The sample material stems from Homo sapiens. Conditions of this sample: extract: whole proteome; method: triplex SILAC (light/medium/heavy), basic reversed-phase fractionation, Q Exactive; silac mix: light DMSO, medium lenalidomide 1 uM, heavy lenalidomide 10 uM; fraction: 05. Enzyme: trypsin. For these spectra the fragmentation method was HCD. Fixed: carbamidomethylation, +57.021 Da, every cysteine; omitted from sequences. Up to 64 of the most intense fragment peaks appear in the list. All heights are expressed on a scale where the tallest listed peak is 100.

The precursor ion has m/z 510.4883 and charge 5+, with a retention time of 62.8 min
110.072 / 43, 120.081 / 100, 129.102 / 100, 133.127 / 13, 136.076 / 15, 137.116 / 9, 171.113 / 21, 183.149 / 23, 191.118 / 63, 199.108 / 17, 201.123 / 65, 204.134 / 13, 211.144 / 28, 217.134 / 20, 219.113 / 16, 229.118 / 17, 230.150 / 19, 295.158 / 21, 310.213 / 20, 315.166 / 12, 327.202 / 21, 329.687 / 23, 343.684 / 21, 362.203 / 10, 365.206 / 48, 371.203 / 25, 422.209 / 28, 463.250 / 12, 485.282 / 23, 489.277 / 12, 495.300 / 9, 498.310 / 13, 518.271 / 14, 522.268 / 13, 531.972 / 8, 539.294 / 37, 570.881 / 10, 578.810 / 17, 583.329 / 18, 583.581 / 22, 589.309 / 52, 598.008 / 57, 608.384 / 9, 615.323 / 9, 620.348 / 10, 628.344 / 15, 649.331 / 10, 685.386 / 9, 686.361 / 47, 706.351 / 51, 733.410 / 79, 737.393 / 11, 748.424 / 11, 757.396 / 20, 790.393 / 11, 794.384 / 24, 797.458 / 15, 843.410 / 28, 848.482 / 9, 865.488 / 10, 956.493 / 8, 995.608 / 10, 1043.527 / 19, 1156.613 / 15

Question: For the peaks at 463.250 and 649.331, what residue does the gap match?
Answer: The peaks are 186.081 apart, matching tryptophan (W) with residue mass 186.079.

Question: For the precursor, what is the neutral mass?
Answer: Evaluating 5 × (m/z − 1.00728) gives 2547.405 Da.

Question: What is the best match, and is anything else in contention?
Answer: AFVRDPAPTKPLVLSLHGWTGTGK (99%)

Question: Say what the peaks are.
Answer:
- y1-H2O, 129.102
- imm F, 120.081
- y14 2+, 733.410
- internal-LS, 201.123
- a2, 191.118
- y17 3+, 598.008
- b5, 589.309
- y7, 706.351
- b6, 686.361
- imm H, 110.072
- internal-PL, 211.144
- y8, 843.410
- y8 2+, 422.209
- internal-VRD, 371.203
- internal-PL-CO, 183.149
- b6 2+, 343.684
- internal-PT-CO, 171.113
- b5 2+, 295.158
- internal-PTK, 327.202
- b7, 757.396
- internal-PLV, 310.213
- internal-TK, 230.150
- y10, 1043.527
- internal-PT, 199.108
- y11 2+, 578.810
- b2, 219.113
- y12 2+, 628.344
- y11, 1156.613
- y15 2+, 797.458
- internal-FVRD, 518.271
- y2, 204.134
- y10 2+, 522.268
- y5, 463.250
- y14 3+, 489.277
- y6, 649.331
- y4, 362.203
- y15 3+, 531.972
- y9, 956.493